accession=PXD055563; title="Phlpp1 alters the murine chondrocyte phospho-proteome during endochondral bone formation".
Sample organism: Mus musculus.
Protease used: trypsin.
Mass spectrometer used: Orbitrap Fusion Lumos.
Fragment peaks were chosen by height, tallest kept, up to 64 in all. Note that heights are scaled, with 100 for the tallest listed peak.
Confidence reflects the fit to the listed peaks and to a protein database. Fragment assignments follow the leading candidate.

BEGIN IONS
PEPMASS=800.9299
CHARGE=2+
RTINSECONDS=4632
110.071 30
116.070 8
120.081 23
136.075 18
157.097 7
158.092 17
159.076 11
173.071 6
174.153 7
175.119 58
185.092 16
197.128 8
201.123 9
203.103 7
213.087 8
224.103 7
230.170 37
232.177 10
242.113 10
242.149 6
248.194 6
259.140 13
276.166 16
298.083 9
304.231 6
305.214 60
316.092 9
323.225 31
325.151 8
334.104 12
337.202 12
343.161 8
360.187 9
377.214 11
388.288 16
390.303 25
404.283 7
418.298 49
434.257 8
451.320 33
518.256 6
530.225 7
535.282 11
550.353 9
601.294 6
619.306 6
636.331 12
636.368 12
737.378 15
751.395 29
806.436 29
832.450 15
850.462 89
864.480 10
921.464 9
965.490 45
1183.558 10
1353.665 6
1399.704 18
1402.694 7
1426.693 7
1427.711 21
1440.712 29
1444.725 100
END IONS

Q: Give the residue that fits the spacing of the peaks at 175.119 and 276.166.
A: The gap equals 101.047 and corresponds to threonine (T), which has a residue mass of 101.048.

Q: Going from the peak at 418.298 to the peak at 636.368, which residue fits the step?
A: The spacing of 218.070 matches tryptophan (W) with dioxidation, whose residue mass is 218.069.

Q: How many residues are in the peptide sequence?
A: 11 residues long.

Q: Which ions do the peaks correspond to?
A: 850.462 y8, 305.214 whole tag, 175.119 y1, 418.298 b1, 965.490 y9, 751.395 b3, 390.303 a1, 158.092 y1-NH3, 276.166 y2, 832.450 y8-H2O, 737.378 y7, 259.140 y2-NH3, 636.331 y6, 636.368 b2, 535.282 y5, 377.214 y3, 1183.558 y10, 864.480 b4, 360.187 y3-NH3, 619.306 y6-NH3, 518.256 y5-NH3

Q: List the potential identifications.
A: [TMTpro]-LW[Dioxidation]DLTTGTTTR
Match probability: 90%